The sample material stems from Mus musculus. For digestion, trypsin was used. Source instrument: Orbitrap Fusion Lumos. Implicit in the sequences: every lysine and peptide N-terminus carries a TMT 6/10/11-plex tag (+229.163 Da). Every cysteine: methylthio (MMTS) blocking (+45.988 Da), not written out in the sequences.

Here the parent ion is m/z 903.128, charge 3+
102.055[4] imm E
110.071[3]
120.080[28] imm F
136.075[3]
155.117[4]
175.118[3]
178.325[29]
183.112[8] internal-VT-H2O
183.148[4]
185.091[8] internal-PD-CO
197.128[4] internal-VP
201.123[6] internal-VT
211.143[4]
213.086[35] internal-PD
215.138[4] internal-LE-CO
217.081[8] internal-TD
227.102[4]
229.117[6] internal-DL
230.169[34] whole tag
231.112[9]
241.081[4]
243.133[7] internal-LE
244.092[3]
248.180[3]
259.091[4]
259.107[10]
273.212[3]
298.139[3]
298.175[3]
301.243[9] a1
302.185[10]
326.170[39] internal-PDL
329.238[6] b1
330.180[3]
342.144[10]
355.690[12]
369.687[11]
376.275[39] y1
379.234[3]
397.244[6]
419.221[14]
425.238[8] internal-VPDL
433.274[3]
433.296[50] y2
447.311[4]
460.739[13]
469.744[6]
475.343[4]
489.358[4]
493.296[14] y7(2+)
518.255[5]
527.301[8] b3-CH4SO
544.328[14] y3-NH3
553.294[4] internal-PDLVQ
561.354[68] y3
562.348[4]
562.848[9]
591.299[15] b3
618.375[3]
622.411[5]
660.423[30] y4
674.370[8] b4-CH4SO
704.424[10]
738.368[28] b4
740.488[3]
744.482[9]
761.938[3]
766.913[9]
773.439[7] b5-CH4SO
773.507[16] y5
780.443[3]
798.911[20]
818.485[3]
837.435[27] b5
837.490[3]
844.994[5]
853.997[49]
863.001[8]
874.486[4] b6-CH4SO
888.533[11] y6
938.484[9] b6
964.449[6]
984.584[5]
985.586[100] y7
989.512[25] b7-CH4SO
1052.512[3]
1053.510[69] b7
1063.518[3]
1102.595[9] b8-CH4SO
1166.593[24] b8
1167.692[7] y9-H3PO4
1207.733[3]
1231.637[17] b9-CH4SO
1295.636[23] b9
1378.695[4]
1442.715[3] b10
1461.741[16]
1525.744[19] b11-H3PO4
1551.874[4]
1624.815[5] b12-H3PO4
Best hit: VM[Oxidation]DFVTDLEFT[Phospho]VPDLVQGK, very strong, 99%
Modified residues: oxidation on M2 and phosphorylation on T11
Formula: C114[13C]8H194N23[15N]2O39PS
Monoisotopic mass: 2706.3633 Da
Matched intensity: 69%
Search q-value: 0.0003
Protein's organism: Mus musculus
Measured neutral mass: 2706.362 Da
Order not fixed by the main ion series: M2-D3, T11-V12